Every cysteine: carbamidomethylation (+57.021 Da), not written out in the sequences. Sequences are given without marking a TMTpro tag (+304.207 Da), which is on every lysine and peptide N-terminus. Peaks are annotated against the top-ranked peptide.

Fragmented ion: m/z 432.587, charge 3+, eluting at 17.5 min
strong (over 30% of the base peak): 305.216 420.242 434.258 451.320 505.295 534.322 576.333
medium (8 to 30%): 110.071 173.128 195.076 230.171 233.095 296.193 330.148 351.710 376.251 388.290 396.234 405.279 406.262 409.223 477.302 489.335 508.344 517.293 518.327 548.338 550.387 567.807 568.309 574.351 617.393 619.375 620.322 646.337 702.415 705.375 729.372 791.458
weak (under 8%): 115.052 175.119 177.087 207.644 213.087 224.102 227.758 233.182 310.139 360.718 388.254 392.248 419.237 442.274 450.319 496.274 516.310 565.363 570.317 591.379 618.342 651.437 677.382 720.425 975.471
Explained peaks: 451.320 y1 +K, 619.375 y3 +GE[Dehydrated], 720.425 y4 +T, 360.718 y4 2+, 791.458 y5 +A, 396.234 y5 2+, 376.251 b1 +A, 505.295 b2 +E, 576.333 b3 +A, 677.382 b4 +T, 702.415 y4-H2O, 351.710 y4-H2O 2+, 477.302 a2, 548.338 a3, 305.216 tag ion
Potential peptides:
* AEATGE[Dehydrated]K, fair, 80%
* AEAT[Dehydrated]GEK, speculative, 10%
The site of the modification is ambiguous.
Protein match: High mobility group protein HMGI-C (HMGA2, P52926) | Organism: Homo sapiens | Precursor neutral mass: 1294.739 Da

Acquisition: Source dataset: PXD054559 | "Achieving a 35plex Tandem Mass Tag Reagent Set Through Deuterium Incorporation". organism=Homo sapiens. Recorded for this sample: material: cells. Proteolysis: trypsin. The spectra were recorded with HCD fragmentation.